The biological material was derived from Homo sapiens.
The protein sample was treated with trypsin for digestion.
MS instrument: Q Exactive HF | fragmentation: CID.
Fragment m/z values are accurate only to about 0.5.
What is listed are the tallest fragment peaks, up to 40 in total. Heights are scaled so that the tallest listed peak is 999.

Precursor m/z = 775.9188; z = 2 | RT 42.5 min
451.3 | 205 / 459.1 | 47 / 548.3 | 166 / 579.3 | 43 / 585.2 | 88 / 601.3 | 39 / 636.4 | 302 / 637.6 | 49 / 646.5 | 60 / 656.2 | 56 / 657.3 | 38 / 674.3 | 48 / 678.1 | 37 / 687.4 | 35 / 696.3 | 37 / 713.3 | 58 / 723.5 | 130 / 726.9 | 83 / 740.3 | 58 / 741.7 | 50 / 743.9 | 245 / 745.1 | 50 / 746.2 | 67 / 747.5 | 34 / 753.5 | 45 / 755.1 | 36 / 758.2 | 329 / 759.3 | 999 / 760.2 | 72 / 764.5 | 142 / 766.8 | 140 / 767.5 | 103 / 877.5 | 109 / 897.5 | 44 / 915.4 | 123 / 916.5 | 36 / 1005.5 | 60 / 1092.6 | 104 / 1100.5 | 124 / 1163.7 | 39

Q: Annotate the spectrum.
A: y1 at 451.3, y2 at 579.3, y3 at 636.4, y4 at 764.5, y5 at 877.5, y6 at 1005.5, y7 at 1092.6, y8 at 1163.7, y10^2 at 726.9, b4 at 459.1, b6 at 674.3, b8 at 915.4, b10 at 1100.5, y4-NH3 at 747.5, b6-H2O at 656.2, b8-H2O at 897.5, a7 at 759.3, p-H2O^2 at 766.8, b8 iso1 at 916.5

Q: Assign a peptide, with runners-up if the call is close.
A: VC(+57.02)QASQLQGQK(+304.21) - 0.99